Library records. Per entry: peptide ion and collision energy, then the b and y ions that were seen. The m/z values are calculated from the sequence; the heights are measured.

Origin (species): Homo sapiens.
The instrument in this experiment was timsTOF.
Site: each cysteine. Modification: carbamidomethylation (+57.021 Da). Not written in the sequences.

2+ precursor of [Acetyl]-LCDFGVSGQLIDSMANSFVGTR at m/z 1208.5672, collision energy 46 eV
333.188	51	y3
431.159	57	b3
432.257	71	y4
578.228	100	b4
579.325	35	y5
635.249	96	b5
666.357	43	y6
734.318	57	b6
780.400	77	y7
821.350	61	b7
851.437	33	y8
982.477	27	y9
1069.510	62	y10
1119.514	51	b10
1184.536	33	y11
1232.598	80	b11
1297.620	34	y12
1347.625	38	b12
1434.657	49	b13
1595.785	56	y15

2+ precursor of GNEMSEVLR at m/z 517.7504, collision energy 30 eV
288.203	11	y2
301.114	7	b3
387.271	9	y3
516.314	9	y4
519.187	8	b5
603.346	100	y5
734.387	56	y6
860.382	5	b8
863.429	16	y7

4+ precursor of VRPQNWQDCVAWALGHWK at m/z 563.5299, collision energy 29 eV
356.200	73	y6^2+
391.209	100	b6^2+
455.238	69	b7^2+
481.288	35	b4
484.759	75	y8^2+
527.273	69	y4
534.293	23	y9^2+
592.767	74	b9^2+
595.331	47	b5
614.308	35	y10^2+
640.357	56	y5
671.822	36	y11^2+
711.394	21	y6
735.851	49	y12^2+
891.431	48	b15^2+
897.473	64	y7
909.469	19	b7
968.510	23	y8
1067.578	33	y9
1342.636	18	y11
1354.632	35	b11

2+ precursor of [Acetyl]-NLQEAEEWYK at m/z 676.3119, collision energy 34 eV
270.145	64	b2
398.203	53	b3
496.255	33	y3
598.283	59	b5
625.298	100	y4
754.341	30	y5
825.378	39	y6
954.420	76	y7
1082.479	76	y8

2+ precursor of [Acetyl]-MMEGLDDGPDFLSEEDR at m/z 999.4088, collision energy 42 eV
290.146	39	y2
305.099	20	b2
419.188	52	y3
434.141	53	b3
491.163	100	b4
548.231	31	y4
604.247	81	b5
635.263	87	y5
719.274	24	b6
748.347	75	y6
834.301	42	b7
891.322	32	b8
895.416	19	y7
1010.443	14	y8
1103.402	24	b10
1107.495	62	y9
1164.517	42	y10
1250.470	17	b11
1279.544	33	y11
1363.554	31	b12
1394.571	63	y12
1507.655	20	y13
1564.676	11	y14
1693.719	12	y15